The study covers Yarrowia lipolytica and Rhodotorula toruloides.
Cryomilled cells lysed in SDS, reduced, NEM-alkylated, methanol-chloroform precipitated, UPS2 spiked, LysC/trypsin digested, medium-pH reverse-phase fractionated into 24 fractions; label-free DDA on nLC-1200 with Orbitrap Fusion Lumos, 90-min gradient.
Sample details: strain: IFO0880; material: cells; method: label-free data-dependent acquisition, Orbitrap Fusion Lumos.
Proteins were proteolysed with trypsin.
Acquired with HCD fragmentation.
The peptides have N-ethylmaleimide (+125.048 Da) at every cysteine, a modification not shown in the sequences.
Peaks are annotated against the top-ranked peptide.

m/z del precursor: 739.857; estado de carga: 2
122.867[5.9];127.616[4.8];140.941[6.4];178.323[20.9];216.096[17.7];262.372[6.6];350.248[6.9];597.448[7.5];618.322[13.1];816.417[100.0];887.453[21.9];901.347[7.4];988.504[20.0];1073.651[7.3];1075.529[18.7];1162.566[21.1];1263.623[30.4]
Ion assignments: [(618.32, "y6"), (816.42, "y8"), (887.45, "y9"), (988.50, "y10"), (1075.53, "y11"), (1162.57, "y12"), (1263.62, "y13"), (216.10, "b2")]
Suggested sequence: SQTSSTAPTPSATSR
Match confidence: 99%
Also possible: none
Modified residues: none
Theoretical neutral mass: 1477.7009 Da
Intensity explained: 77%
Bond coverage: 7 of 14
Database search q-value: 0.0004
Neutral mass: 1477.699 Da
Order taken from the database: S1-Q2, P8-T9, P10-R15